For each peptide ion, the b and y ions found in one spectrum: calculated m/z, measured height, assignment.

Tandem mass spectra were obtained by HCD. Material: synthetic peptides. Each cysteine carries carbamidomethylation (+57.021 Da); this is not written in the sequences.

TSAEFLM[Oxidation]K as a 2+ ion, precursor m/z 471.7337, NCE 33
147.113	423	y1
189.087	779	b2
260.124	68	b3
294.148	999	y2
377.694	34	y6 2+
389.167	68	b4
407.232	508	y3
554.301	677	y4
683.343	491	y5
754.380	677	y6
841.412	288	y7

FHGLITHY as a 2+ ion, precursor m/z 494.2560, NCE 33
182.081	310	y1
285.135	999	b2
319.140	619	y2
342.156	210	b3
352.192	30	y6 2+
403.719	50	b7 2+
420.188	340	y3
420.722	729	y7 2+
455.240	130	b4
533.272	100	y4
568.324	90	b5
646.356	50	y5
669.372	130	b6
703.377	599	y6
840.436	30	y7

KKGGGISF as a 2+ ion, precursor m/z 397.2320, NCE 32
166.086	999	y1
253.118	509	y2
257.197	30	b2
314.219	10	b3
314.692	10	b7 2+
371.240	20	b4
428.262	70	b5
541.346	260	b6
628.378	170	b7
665.362	30	y7

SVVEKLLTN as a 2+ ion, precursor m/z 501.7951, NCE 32
133.061	490	y1
187.108	999	b2
234.108	360	y2
286.176	60	b3
408.745	110	y7 2+
460.277	90	y4
588.372	470	y5
656.398	150	b6
717.414	619	y6
769.482	70	b7
816.483	979	y7

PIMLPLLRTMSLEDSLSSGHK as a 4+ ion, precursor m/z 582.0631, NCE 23
147.113	38	y1
211.144	528	b2
258.132	38	y5 2+
314.674	38	y6 2+
342.185	132	b3
358.190	189	y7 2+
415.704	132	y8 2+
428.225	113	y4
455.269	132	b4
515.257	754	y5
583.843	38	b10 2+
624.328	867	y17 3+
627.359	245	b11 2+
628.341	264	y6
662.023	264	y18 3+
683.901	170	b12 2+
705.703	999	y19 3+
715.373	226	y7
727.047	57	b20 3+
743.397	396	y20 3+
748.422	151	b13 2+
805.936	226	b14 2+
830.400	207	y8
849.452	264	b15 2+
935.988	320	y17 2+
959.443	38	y9

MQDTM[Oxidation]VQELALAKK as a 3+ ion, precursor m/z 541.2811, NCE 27
147.113	150	y1
260.106	230	b2
275.208	60	y2
322.229	40	y6 2+
346.245	90	y3
375.133	50	b3
386.750	20	y7 2+
450.779	40	y8 2+
459.329	130	y4
476.181	20	b4
500.314	40	y9 2+
530.366	280	y5
573.831	60	y10 2+
623.216	210	b5
624.355	160	y11 2+
643.450	180	y6
681.869	999	y12 2+
722.285	70	b6
745.898	430	y13 2+
772.493	280	y7
850.343	30	b7
900.551	140	y8
979.386	70	b8
999.620	40	y9

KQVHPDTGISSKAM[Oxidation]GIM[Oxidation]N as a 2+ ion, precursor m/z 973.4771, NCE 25
493.288	999	b4
705.368	166	b6
833.933	500	b16 2+
907.450	500	b17 2+
1453.666	333	y14

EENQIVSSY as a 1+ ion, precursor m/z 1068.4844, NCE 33
182.081	50	y1
259.092	260	b2
269.113	60	y2
356.145	30	y3
373.135	280	b3
501.194	999	b4
614.278	420	b5
713.346	50	b6
800.378	20	b7